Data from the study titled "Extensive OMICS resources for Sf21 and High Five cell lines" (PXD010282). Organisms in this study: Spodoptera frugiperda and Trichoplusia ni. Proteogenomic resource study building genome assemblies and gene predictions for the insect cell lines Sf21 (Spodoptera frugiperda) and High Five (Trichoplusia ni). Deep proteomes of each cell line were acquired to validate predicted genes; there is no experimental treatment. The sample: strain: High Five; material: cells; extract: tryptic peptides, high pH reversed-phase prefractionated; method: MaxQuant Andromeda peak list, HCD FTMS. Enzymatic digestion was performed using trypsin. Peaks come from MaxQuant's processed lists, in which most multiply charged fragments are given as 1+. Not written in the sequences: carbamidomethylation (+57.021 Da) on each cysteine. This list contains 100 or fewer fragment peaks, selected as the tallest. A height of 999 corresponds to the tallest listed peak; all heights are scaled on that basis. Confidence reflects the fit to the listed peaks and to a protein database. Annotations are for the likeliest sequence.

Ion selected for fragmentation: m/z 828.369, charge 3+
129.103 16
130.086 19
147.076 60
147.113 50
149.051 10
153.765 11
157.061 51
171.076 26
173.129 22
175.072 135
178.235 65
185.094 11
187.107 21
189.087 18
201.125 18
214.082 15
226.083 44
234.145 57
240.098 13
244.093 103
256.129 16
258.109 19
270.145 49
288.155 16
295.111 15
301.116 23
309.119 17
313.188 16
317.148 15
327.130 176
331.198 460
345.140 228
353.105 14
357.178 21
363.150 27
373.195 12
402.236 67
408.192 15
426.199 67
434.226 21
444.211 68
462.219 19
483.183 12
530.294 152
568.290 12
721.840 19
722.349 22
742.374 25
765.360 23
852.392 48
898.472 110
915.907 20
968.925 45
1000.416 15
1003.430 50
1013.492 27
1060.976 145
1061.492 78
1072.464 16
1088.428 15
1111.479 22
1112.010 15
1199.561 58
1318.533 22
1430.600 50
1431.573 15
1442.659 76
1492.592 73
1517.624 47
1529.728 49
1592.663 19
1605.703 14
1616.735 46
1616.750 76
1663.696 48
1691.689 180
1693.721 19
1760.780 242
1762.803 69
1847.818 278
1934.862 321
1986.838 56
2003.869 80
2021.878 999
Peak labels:
y1: 147.113
y2: 234.145
y3: 331.198
y4: 402.236
y6: 530.294
y8: 742.374
y9: 898.472
y10: 1013.492
y11: 1199.561
y14: 1442.659
y14++: 721.840
y15: 1529.728
y15++: 765.360
y16: 1616.735
y17++: 852.392
y18: 1760.780
y19: 1847.818
y20: 1934.862
y21: 2021.878
y22++: 1060.976
b2: 175.072
b4: 363.150
b5: 462.219
y1-H2O: 129.103
y1-NH3: 130.086
y3-H2O: 313.188
y19-NH3++: 915.907
y21-H2O: 2003.869
b2-H2O: 157.061
b3-H2O: 244.093
b4-H2O: 345.140
b5-H2O: 444.211
a2: 147.076
a5: 434.226
ST-H2O internal: 171.076
TV-CO internal: 173.129
PS internal: 185.094
VS internal: 187.107
ST internal: 189.087
TV internal: 201.125
APS internal: 256.129
STV-H2O internal: 270.145
STV internal: 288.155
Plausible peptides:
1. SSSTVSSSGSSSGGEWDRPDGAAPSK: 0.99
Modifications: none | Molecular formula: C99H155N31O44 | Share of listed intensity explained: 74% | Bonds covered: 19 of 25 | From protein: SH3 domain-containing kinase-binding protein 1-like isoform X1 (LOC113500745, A0A7E5WB70) | Location: 332-357 | Precursor neutral mass: 2482.085 Da